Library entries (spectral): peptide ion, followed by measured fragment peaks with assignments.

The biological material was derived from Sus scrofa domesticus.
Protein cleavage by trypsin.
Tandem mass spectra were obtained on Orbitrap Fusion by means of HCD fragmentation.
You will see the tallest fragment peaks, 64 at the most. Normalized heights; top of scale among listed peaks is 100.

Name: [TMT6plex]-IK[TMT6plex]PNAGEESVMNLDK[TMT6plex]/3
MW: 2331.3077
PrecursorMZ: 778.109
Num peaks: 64
173.149 5
173.488 6
173.498 7
175.119 9
176.159 7
230.170 100 intact tag
246.090 5 internal MN
247.111 5
248.180 9
315.259 10 a(1)
336.762 9
343.254 15 b(1)
350.760 14 b(2)^2
351.731 8
376.275 92 y(1)
456.307 13 b(4)^2
477.828 15
489.359 9
491.302 36 y(2)
491.826 10 b(5)^2
520.336 15 b(6)^2
543.385 5
570.860 16
584.857 34 b(7)^2
586.813 6
604.386 26 y(3)
617.417 7
620.366 5
635.381 18
639.867 7
643.354 5
649.378 59 b(8)^2
678.896 17
683.889 37 b(9)-H2O^2
692.894 84 b(9)^2
700.511 17 b(2)
701.401 5 y(4)-NH3
707.383 7
718.428 35 y(4)
728.431 14
730.502 5
733.423 18 b(10)-H2O^2
742.428 26 b(10)^2
752.429 7
757.769 6
758.104 64
771.905 13
772.436 12 precursor-NH3^3
807.948 8 b(11)^2
808.449 9 b(11)^2 isotope
828.445 5
849.468 47 y(5)
864.969 10 b(12)^2
865.470 13 b(12)^2 isotope
948.537 8 y(6)
979.524 7
995.537 6 y(14)^2
1035.568 10 y(7)
1057.586 6
1058.089 9
1079.580 6
1087.596 5
1088.095 15
1088.595 22
Confidence: very high

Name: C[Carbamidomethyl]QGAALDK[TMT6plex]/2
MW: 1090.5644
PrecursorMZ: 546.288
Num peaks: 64
101.116 4
110.071 24
133.043 32 a(1)
144.011 5
149.531 5
149.541 11
149.549 14
149.560 26
149.570 15
149.579 10
149.588 4
157.134 5
158.092 7 internal QG-CO
160.054 5
161.038 6
173.491 6
175.119 12
176.159 5
178.064 58
181.061 20
186.087 4 internal QG
198.087 8
220.071 4
226.119 4
230.170 65 intact tag
238.082 6
243.090 5
248.180 46
257.874 4
264.888 4
271.086 7 b(2)-H2O
272.069 18 b(2)-NH3
276.657 6
283.140 6
289.096 27 b(2)
291.109 6
292.296 4
311.136 4
312.065 8
312.195 7
328.107 4 b(3)-H2O
329.092 18 b(3)-NH3
346.118 40 b(3)
372.133 4
376.275 100 y(1)
376.301 7
383.099 4
389.159 9 a(4)
400.129 6 b(4)-NH3
414.299 7
417.155 9 b(4)
428.345 5
486.258 4
488.190 5 b(5)
491.302 54 y(2)
514.790 15
515.326 28
604.386 40 y(3)
672.393 6
675.423 54 y(4)
691.390 4
727.418 5
746.460 15 y(5)
803.481 56 y(6)
Confidence: very high

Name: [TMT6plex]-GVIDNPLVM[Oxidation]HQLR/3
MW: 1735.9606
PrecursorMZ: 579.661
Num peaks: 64
101.071 6 immonium Q
102.055 5
110.071 41 immonium H
120.081 12
136.076 15
158.092 7 y(1)-NH3
167.093 5
173.149 5
173.492 26
175.119 28 y(1)
176.159 5
183.149 12
188.160 4
230.077 6
230.170 71 intact tag
248.181 81
266.125 5
287.191 9 b(1)
288.202 6 y(2)
345.197 7
355.218 5
358.265 12 a(2)
365.239 9
376.275 32
386.260 31 b(2)
400.276 7
416.262 9 y(3)
428.752 5
433.297 13
461.265 7
471.349 5 a(3)
493.274 6
499.344 28 b(3)
504.334 6
505.319 5
507.271 13
518.269 5
538.839 15
553.320 19 y(4)
557.794 5
571.792 14
596.361 8 b(4)-H2O
614.371 65 b(4)
627.282 7
636.357 37 y(5)-CH4SO
667.391 5
680.396 7
697.372 6
700.356 9 y(5)
700.418 10 a(5)
711.388 7 b(5)-NH3
725.403 6
728.413 100 b(5)
735.425 53 y(6)-CH4SO
754.886 5
762.427 5
790.407 6
790.908 17
791.407 19
792.410 22
799.422 11 y(6)
848.510 12 y(7)-CH4SO
890.321 8
945.562 7 y(8)-CH4SO
Confidence: very high

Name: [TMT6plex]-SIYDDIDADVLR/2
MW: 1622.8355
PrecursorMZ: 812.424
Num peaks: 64
110.071 18
120.081 9
124.087 41
136.076 12 immonium Y
158.092 6 y(1)-NH3
173.149 6
173.487 6
173.496 26
175.119 34 y(1)
183.149 6
188.160 6
211.144 6
226.082 8
230.170 100 intact tag
244.093 9
248.181 21
271.176 6 y(2)-NH3
283.140 7
288.203 23 y(2)
311.135 7
315.260 14
317.202 8 b(1)
343.254 31
365.239 7
376.275 42
387.272 11 y(3)
393.233 14
417.144 11
433.297 14
442.247 46
456.761 8
470.758 57
471.313 15
490.322 8
505.317 7
513.303 11
516.211 12
527.300 13
562.339 7
573.336 10 y(5)
603.369 8
624.391 10
636.358 14
641.250 7
645.254 8
649.372 10
664.349 8
704.412 7
708.376 6 b(4)
723.459 6
732.411 39
750.418 19
751.386 6
801.448 6 y(7)
823.402 16 b(5)
863.502 13
866.411 9
916.468 6 y(8)
940.524 9
941.574 18
1039.596 6
1091.615 6
1153.656 18
1237.577 6 b(9)
Confidence: very high

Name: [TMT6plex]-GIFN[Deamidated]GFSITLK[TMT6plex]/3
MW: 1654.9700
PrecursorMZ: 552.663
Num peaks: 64
120.081 48 immonium F
122.009 4
136.075 30
173.128 13
173.495 12
182.092 11
187.144 16 internal IT-CO
197.128 3 internal IT-H2O
213.087 4
215.138 4 internal IT
217.097 5
230.170 25 intact tag
231.098 3
243.124 3
248.180 5
274.118 4
284.161 3
287.191 7 b(1)
331.255 2
345.196 9
354.156 4
359.248 3 y(1)-NH3
372.280 11 a(2)
375.272 3
376.275 100 y(1)
400.275 29 b(2)
430.286 3
447.312 35
458.281 15
489.359 53 y(2)
519.349 3 a(3)
523.343 10
547.343 23 b(3)
560.396 9
565.354 3
589.401 3
590.406 57 y(3)
602.442 6
616.367 2
629.381 10
636.427 6
646.352 3
647.352 4
662.370 38 b(4)
670.359 31
691.396 7 a(5)
703.491 7 y(4)
714.468 4
718.389 2
719.391 41 b(5)
723.459 3
742.465 7
760.436 3
783.443 12
790.521 5 y(5)
813.501 6
838.464 11 a(6)
852.466 7
866.459 15 b(6)
904.444 3
925.495 9 a(7)
932.438 10
935.479 25 b(7)-H2O
953.490 15 b(7)
Confidence: very high